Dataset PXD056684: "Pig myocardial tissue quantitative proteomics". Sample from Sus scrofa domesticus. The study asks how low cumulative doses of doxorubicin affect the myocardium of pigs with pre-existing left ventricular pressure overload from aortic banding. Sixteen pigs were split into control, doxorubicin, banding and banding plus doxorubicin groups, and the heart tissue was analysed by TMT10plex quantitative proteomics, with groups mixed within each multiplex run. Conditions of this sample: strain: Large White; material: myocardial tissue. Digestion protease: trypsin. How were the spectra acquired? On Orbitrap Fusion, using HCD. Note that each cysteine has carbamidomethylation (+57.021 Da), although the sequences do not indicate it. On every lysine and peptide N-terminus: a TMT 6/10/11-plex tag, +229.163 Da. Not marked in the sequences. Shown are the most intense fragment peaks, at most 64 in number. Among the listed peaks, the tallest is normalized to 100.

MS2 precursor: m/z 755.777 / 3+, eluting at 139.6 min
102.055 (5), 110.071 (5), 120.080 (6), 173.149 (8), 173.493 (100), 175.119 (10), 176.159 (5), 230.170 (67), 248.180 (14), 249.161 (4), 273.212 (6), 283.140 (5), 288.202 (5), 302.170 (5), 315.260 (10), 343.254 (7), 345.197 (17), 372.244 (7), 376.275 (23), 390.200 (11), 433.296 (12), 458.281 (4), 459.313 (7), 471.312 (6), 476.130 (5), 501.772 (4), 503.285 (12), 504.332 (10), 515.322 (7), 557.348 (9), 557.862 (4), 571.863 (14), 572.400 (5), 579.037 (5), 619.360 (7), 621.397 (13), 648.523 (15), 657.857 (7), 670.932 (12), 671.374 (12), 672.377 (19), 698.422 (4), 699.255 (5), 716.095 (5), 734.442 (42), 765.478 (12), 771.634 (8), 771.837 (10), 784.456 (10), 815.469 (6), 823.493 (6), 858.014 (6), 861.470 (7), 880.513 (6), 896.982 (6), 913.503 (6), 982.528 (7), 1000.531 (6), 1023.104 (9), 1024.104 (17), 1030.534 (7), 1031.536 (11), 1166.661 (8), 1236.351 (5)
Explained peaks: 376.275 y1 +K | 343.254 b1 +I | 557.348 b3 +VD | 672.377 b4 +D | 515.322 b5++ +K | 571.863 b6++ +L | 621.397 b7++ +V | 670.932 b8++ +V | 815.469 b10++ +EC | 459.313 y2-CH4SO | 572.400 y3-CH4SO | 390.200 y4-NH3++ | 861.470 y5-CH4SO | 315.260 a1 | 734.442 prec-CH4SO+++ | 102.055 imm(E) | 230.170 intact tag
Hits: {"IVDDKLVVECIM[Oxidation]K": "99%"}
Modifications: oxidation on M12
Elemental formula: C92[13C]12H180N19[15N]3O28S2
Calculated monoisotopic mass: 2264.3092 Da
Matched intensity: 37%
Order not shown by the fragments: V2-D3, E9-C10, I11-M12